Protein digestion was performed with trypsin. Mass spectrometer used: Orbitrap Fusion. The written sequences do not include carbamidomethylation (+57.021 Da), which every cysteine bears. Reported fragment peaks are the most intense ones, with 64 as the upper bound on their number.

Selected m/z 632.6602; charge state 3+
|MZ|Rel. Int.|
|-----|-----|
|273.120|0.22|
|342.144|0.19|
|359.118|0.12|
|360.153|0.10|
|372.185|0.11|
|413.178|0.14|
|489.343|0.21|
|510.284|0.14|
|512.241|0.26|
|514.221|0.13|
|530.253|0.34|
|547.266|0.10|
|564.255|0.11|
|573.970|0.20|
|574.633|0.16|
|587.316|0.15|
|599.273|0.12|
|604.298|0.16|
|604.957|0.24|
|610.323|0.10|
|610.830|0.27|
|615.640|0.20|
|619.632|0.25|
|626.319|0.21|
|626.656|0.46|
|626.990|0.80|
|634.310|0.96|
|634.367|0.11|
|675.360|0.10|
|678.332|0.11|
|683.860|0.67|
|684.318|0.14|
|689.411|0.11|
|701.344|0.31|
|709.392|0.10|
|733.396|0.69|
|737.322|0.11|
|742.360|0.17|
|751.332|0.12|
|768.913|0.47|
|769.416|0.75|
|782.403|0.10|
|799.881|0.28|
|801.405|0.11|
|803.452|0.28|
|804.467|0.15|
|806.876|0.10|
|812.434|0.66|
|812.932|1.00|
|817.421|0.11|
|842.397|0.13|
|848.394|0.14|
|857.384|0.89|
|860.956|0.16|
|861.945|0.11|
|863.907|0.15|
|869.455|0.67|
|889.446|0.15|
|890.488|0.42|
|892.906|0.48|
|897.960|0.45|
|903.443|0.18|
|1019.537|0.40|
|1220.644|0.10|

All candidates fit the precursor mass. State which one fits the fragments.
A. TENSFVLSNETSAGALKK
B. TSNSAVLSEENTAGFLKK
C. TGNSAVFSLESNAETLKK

Answer: C
A count of matched b and y ions gives 1 for A, 1 for B and 15 for C.

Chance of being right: 99%
Matched peaks: 273.120 [b3], 342.144 [b4-18], 360.153 [b4], 372.185 [int. NSAV], 413.178 [b5-18], 489.343 [y4], 512.241 [b6-18], 530.253 [b6], 610.323 [y11^2], 626.656 [parent-18^3], 626.990 [parent-17^3], 675.360 [y12-17^2], 683.860 [y12^2], 689.411 [y6], 733.396 [y13^2], 768.913 [y14^2], 769.416 [y14^2 13C], 803.452 [y7], 812.434 [y15^2], 812.932 [y15^2 13C], 860.956 [y16-17^2], 869.455 [y16^2], 889.446 [y17-17^2], 890.488 [y8], 897.960 [y17^2], 1019.537 [y9]